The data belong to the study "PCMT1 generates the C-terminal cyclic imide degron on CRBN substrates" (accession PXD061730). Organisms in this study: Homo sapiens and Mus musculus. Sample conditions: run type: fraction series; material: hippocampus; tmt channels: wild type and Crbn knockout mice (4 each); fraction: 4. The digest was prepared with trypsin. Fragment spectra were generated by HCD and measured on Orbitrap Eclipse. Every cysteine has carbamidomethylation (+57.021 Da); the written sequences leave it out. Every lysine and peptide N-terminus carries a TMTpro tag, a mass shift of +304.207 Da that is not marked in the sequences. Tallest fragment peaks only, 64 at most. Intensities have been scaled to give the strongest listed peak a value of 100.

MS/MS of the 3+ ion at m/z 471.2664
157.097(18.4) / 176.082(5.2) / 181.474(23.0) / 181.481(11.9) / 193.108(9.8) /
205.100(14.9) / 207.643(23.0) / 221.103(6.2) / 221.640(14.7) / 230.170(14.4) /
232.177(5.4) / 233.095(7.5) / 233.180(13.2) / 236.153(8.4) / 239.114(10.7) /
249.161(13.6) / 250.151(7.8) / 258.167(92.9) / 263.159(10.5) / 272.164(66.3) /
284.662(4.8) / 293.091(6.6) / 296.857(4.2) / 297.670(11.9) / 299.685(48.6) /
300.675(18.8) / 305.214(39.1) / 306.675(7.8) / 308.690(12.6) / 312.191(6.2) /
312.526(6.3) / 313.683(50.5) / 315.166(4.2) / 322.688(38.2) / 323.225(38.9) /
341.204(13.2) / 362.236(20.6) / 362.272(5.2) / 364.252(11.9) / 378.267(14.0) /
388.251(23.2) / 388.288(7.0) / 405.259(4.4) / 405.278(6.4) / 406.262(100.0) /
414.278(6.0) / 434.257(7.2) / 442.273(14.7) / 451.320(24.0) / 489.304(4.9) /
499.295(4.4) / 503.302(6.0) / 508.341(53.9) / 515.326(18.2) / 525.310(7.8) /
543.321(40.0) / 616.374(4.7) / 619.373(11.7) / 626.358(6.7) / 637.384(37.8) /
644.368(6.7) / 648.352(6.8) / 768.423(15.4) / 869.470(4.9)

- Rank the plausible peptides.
  1) THTMEGK - 99%

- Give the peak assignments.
  m/z 451.320: y1+
m/z 508.341: y2+
m/z 637.384: y3+
m/z 768.423: y4+
m/z 869.470: y5+
m/z 406.262: b1+
m/z 543.321: b2+
m/z 272.164: b2++
m/z 644.368: b3+
m/z 322.688: b3++
m/z 619.373: y3-H2O+
m/z 525.310: b2-H2O+
m/z 263.159: b2-H2O++
m/z 626.358: b3-H2O+
m/z 313.683: b3-H2O++
m/z 378.267: a1+
m/z 515.326: a2+
m/z 616.374: a3+
m/z 205.100: int(TM-CO)
m/z 221.103: int(HT-H2O)
m/z 233.095: int(TM)
m/z 239.114: int(HT)
m/z 305.214: intact tag

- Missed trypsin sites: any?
  No site was missed.